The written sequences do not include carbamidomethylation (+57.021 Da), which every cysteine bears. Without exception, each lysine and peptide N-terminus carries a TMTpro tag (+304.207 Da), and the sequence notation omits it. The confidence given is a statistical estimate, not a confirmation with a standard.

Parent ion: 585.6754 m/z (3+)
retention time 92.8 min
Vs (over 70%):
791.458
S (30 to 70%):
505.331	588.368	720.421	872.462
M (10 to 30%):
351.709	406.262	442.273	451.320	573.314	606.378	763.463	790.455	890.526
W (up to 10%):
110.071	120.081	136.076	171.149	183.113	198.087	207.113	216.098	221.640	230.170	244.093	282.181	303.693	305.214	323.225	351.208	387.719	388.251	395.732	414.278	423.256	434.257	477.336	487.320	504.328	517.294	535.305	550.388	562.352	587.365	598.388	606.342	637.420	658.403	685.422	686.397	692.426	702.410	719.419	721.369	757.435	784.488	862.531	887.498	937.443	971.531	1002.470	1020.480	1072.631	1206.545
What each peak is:
  451.320 y1
  550.388 y2
  637.420 y3
  784.488 y4
  442.273 b1
  221.640 b1(2+)
  573.314 b2
  686.397 b3
  757.435 b4
  872.462 b5
  971.531 b6
  414.278 a1
  658.403 a3
  110.071 imm(H)
  120.081 imm(F)
  305.214 intact tag
Proposed sequence: HMLADVFSVK
Match confidence: 0.99
Share of listed intensity explained: 27%
Protein's organism: Mus musculus
Precursor neutral mass: 1754.004 Da
Residues whose order the peaks leave open: none

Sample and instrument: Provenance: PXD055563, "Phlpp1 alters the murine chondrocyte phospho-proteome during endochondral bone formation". Organism: Mus musculus. Experimental condition: material: chondrocytes; extract: total protein (unenriched); fraction: 07. Digestion enzyme: trypsin. Mass spectrometer: Orbitrap Fusion Lumos.